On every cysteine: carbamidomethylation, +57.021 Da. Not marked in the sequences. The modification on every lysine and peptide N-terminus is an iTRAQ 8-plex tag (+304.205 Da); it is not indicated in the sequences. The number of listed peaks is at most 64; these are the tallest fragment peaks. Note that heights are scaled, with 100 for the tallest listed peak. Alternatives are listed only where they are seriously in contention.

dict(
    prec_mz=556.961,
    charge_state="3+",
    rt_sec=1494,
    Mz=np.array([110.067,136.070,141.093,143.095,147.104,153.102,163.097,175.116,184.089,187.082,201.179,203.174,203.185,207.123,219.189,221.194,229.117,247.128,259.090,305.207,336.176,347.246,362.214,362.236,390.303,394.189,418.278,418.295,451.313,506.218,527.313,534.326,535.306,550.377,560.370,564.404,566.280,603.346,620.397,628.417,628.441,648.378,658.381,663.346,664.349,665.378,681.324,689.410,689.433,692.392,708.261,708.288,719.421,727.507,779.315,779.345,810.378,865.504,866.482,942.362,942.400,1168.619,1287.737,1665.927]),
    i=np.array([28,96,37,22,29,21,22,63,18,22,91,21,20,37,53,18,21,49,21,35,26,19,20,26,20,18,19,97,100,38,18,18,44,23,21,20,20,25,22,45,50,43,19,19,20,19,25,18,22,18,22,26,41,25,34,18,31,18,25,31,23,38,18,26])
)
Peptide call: LPLVYASDCGNR, very strong
Mods: only the fixed ones
Theoretical neutral mass: 1667.8608 Da
Intensity explained: 19%
Backbone bonds with an ion: 7 of 11
Precursor neutral mass: 1667.861 Da
Labelled peaks:
| m/z | ion |
|---|---|
| 175.12 | y(1) +R |
| 506.22 | y(4) +CGN |
| 708.26 | y(6) +SD |
| 779.32 | y(7) +A |
| 942.36 | y(8) +Y |
| 418.30 | b(1) +L |
| 628.44 | b(3) +PL |
| 727.51 | b(4) +V |
| 390.30 | a(1) |

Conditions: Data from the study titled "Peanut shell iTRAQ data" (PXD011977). The sample is from Arachis hypogaea. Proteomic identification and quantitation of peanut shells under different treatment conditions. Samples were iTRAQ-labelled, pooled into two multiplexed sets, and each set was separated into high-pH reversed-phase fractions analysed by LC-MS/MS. The sample: run type: fraction series; material: shell; extract: high-pH reversed-phase peptide fraction; itraq channels: mixed treatment conditions. The digestion used trypsin. Mass spectrometer used: TripleTOF 5600.